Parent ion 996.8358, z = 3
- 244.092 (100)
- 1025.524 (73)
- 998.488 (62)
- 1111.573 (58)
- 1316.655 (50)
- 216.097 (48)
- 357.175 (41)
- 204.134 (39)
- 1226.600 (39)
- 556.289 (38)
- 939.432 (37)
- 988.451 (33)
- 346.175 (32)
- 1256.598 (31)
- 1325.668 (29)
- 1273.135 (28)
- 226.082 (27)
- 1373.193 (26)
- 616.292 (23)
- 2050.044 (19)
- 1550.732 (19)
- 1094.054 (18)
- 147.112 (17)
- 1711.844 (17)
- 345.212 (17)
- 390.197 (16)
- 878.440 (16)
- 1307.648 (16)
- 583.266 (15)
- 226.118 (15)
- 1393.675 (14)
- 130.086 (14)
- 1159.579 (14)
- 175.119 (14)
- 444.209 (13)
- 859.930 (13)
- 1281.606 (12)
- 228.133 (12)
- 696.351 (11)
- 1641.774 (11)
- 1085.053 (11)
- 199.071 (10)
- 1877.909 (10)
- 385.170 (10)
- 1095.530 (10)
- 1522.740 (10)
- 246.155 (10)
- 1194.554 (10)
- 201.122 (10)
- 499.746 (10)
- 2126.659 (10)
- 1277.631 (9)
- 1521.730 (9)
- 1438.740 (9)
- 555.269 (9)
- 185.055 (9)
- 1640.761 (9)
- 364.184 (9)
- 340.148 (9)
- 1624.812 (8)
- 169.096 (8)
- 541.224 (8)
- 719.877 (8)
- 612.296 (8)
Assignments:
y1-NH3	130.086
y1	147.112
int. LS	201.122
y2	204.134
a2	216.097
b2-H2O	226.082
int. PQ	226.118
int. GGI	228.133
b2	244.092
b3-NH3	340.148
b3	357.175
y4	390.197
b4	444.209
y9++	499.746
b6-NH3	541.224
y10++	556.289
int. PQISGE	612.296
y6	616.292
y13++	719.877
b9	939.432
y9	998.488
y19++	1025.524
y20-H2O++	1085.053
y20++	1094.054
y10	1111.573
y21++	1159.579
y11	1226.600
y24++	1273.135
b12	1277.631
y12-H2O	1307.648
y25++	1316.655
y12	1325.668
y26++	1373.193
y13	1438.740
b15	1550.732
y15	1624.812
y16	1711.844
b18	1877.909
y19	2050.044
Putative peptide: NELSGGIMHPQISGEIVDLPREPEGEGK
ID confidence: 0.90
PTMs: none
Monoisotopic mass: 2987.4658 Da
Precursor error: +6.6 ppm
Matched intensity: 75%
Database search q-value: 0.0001
From protein: Proliferation marker protein Ki-67 (Mki67, E9PVX6)
Position in protein: 2452-2479
Taxon: Mus musculus
Residues whose order the peaks leave open: N1-E2, G5-I7, P10-I12, G14-E15, P20-E22, P23-E24, G25-E26

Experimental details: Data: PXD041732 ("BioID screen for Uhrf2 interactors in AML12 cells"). The specimen is from Mus musculus. The study asks which proteins interact with the ubiquitin ligase Uhrf2 in hepatocytes, since Uhrf2 regulates liver regeneration. AML12 cells with doxycycline-inducible Uhrf2-BioID were biotin-labelled, some also treated with the proteasome inhibitor MG-132, and biotinylated proteins were pulled down with streptavidin for mass spectrometry. Cells lysed in BioID buffer; biotinylated proteins captured on streptavidin Dynabeads, washed, on-bead trypsin digestion overnight; peptides in 3% acetonitrile/0.1% formic acid analysed by LC-MS/MS on a Q Exactive HF. The sample: strain: AML12; material: hepatocyte cell line cells; genotype: doxycycline-inducible Uhrf2-BioID; treatment: doxycycline + MG-132; dose: doxycycline 10 ug/ml, MG-132 5 uM; medium: DMEM, 10% FBS, 1% penicillin/streptomycin, 50 uM biotin; extract: streptavidin pull-down of biotinylated proteins. Proteins were digested with trypsin. Acquisition was done on Q Exactive HF.